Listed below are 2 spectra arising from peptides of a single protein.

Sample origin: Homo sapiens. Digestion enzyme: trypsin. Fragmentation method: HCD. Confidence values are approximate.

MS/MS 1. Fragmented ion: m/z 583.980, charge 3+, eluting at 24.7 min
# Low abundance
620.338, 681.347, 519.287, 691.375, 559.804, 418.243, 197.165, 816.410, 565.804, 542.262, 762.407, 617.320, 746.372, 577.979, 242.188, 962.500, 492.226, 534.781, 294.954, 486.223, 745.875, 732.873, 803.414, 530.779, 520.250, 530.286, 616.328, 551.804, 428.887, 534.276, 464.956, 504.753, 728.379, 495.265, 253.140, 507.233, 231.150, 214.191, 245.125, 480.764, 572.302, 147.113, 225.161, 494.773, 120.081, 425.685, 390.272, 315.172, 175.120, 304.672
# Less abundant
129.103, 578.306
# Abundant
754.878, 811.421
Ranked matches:
1. KIFQDREAAATTGVSR (0.99)
Fragment matches:
* 175.120 = y1
* 418.243 = y4
* 519.287 = y5
* 620.338 = y6
* 691.375 = y7
* 762.407 = y8
* 962.500 = y10
* 559.804 = y11^2
* 617.320 = y12^2
* 681.347 = y13^2
* 754.878 = y14^2
* 811.421 = y15^2
* 242.188 = b2
* 494.773 = b8^2
* 530.286 = b9^2
* 565.804 = b10^2
* 616.328 = b11^2
* 245.125 = y2-17
* 745.875 = y14-18^2
* 746.372 = y14-17^2
* 225.161 = b2-17
* 214.191 = a2
* 577.979 = parent-18^3
* 578.306 = parent-17^3
* 120.081 = F immonium

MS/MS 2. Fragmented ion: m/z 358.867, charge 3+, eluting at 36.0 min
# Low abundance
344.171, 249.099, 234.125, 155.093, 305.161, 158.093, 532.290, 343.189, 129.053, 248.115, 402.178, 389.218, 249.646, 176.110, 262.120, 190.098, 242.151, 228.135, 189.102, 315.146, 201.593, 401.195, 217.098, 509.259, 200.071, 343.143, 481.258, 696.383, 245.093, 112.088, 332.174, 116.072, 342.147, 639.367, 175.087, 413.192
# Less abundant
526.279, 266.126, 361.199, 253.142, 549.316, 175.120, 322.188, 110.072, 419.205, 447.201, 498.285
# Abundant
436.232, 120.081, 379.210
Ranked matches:
1. HQLFINFR (0.99)
Fragment matches:
* 175.120 = y1
* 322.188 = y2
* 436.232 = y3
* 549.316 = y4
* 696.383 = y5
* 266.126 = b2
* 379.210 = b3
* 526.279 = b4
* 639.367 = b5
* 158.093 = y1-17
* 305.161 = y2-17
* 419.205 = y3-17
* 532.290 = y4-17
* 248.115 = b2-18
* 249.099 = b2-17
* 361.199 = b3-18
* 498.285 = a4
* 228.135 = internal-IN
* 234.125 = internal-NF-28
* 242.151 = internal-QL
* 262.120 = internal-NF
* 389.218 = internal-QLF
* 110.072 = H immonium
* 112.088 = R-17 immonium
* 120.081 = F immonium

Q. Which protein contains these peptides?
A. Growth/differentiation factor 3 (GDF3, Q9NR23).

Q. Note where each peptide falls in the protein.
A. KIFQDREAAATTGVSR (53-68), HQLFINFR (267-274).

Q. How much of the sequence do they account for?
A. Covered: 24 of 364 residues = 7%.